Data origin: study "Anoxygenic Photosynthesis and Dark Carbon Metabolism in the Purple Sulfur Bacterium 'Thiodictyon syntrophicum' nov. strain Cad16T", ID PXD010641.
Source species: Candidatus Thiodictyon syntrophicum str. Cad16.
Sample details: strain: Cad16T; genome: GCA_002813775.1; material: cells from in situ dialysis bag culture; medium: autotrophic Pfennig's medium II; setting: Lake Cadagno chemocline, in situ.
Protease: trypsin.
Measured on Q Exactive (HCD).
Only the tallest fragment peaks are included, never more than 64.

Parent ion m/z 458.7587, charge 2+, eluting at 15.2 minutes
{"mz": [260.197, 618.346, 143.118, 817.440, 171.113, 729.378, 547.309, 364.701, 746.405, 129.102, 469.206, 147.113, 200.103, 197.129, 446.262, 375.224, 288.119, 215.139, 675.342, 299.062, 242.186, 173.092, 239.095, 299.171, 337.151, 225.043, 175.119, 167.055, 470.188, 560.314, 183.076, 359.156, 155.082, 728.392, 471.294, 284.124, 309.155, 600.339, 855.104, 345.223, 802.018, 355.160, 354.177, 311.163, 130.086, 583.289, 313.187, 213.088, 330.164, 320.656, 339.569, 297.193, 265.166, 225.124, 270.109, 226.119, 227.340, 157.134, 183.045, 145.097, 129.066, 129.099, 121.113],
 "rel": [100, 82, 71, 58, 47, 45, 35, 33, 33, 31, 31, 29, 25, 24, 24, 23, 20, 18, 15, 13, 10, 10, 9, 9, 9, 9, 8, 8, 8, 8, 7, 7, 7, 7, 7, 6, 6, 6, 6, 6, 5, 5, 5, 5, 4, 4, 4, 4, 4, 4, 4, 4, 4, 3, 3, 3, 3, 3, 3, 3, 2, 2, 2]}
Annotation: 147.113 is y1 +K, 260.197 is y2 +L, 375.224 is y3 +D, 446.262 is y4 +A, 547.309 is y5 +T, 618.346 is y6 +A, 746.405 is y7 +Q, 817.440 is y8 +A, 171.113 is b2 +VA, 299.171 is b3 +Q, 129.102 is y1-H2O, 130.086 is y1-NH3, 242.186 is y2-H2O, 600.339 is y6-H2O, 728.392 is y7-H2O, 729.378 is y7-NH3, 364.701 is y7-H2O^2, 143.118 is a2, 145.097 is internal-AT-CO, 155.082 is internal-AT-H2O, 173.092 is internal-AT, 200.103 is internal-AQ, 270.109 is internal-TAD-H2O, 288.119 is internal-TAD, 359.156 is internal-ATAD
Possible sequences:
1. VAQATADLK	0.99
Modifications: none
Error: +0.3 ppm
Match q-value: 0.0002
Protein match: Efflux transporter periplasmic adaptor subunit (THSYN_02235, A0A2K8U2T6)
Precursor neutral mass: 915.503 Da
Order not shown by the fragments: none